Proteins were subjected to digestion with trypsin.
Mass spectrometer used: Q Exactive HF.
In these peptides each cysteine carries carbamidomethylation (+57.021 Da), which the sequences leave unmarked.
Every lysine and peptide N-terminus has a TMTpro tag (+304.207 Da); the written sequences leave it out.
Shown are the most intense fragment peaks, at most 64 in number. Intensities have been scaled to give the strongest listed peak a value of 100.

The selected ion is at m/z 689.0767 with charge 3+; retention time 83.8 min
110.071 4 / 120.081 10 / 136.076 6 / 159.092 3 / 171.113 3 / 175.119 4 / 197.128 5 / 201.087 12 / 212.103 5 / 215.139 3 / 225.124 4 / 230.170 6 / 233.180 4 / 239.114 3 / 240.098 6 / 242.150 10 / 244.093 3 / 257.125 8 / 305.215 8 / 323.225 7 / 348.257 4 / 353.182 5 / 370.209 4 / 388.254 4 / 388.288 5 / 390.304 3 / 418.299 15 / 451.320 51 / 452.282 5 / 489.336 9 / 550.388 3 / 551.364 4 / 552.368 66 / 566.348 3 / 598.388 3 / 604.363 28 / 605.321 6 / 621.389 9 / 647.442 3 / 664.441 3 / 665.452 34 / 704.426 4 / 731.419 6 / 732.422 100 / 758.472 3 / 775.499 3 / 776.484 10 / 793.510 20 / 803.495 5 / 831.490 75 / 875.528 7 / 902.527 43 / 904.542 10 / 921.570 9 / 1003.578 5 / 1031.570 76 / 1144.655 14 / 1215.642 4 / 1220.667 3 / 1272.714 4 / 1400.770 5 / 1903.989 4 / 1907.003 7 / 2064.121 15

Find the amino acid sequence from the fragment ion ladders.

Since the precursor at m/z 689.0767 has charge 3+, its neutral mass is 2064.208 Da.

y ladder, starting at 19.018 for water plus a proton, read from the C-terminus:
y1 451.320: +432.302 = K(+304.21)
y2 552.368: +101.048 = T
y3 665.452: +113.084 = L/I
y4 793.510: +128.058 = Q
y5 921.570: +128.060 = Q
Final y -> MH+: 1143.65 = residues left unassigned

b series, reading in from the N-terminus, initial value a proton (1.007):
b1 418.299: +417.292 = L/I with the terminal +304.21
b2 489.336: +71.037 = A
b3 604.363: +115.027 = D
b4 732.422: +128.059 = Q
b5 831.490: +99.068 = V
b6 902.527: +71.037 = A
b7 1031.570: +129.043 = E
b8 1144.655: +113.085 = L/I
b9 1272.714: +128.059 = Q
b10 1400.770: +128.056 = Q
MH+ - H2O - last b ion: 646.43 = residues left unassigned

Match = LADQVAEIQQLTK, mass (calc.) = 2064.208 Da. The steps do not tell L from I, so the letters chosen there are not shown by the ladders.

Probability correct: 99%
Assignments: 171.113 is internal VA; 197.128 is internal LT-H2O; 201.087 is internal AE; 215.139 is internal LT; 242.150 is internal IQ; 244.093 is internal DQ; 257.125 is internal QQ; 305.215 is whole tag; 370.209 is internal IQQ; 388.254 is y4-H2O++; 390.304 is a1+; 418.299 is b1+; 451.320 is y1+; 452.282 is y5-H2O++; 489.336 is b2+; 552.368 is y2+; 604.363 is b3+; 647.442 is y3-H2O+; 665.452 is y3+; 704.426 is a4+; 732.422 is b4+; 775.499 is y4-H2O+; 776.484 is y4-NH3+; 793.510 is y4+; 803.495 is a5+; 831.490 is b5+; 902.527 is b6+; 904.542 is y5-NH3+; 921.570 is y5+; 1003.578 is a7+; 1031.570 is b7+; 1144.655 is b8+; 1272.714 is b9+; 1400.770 is b10+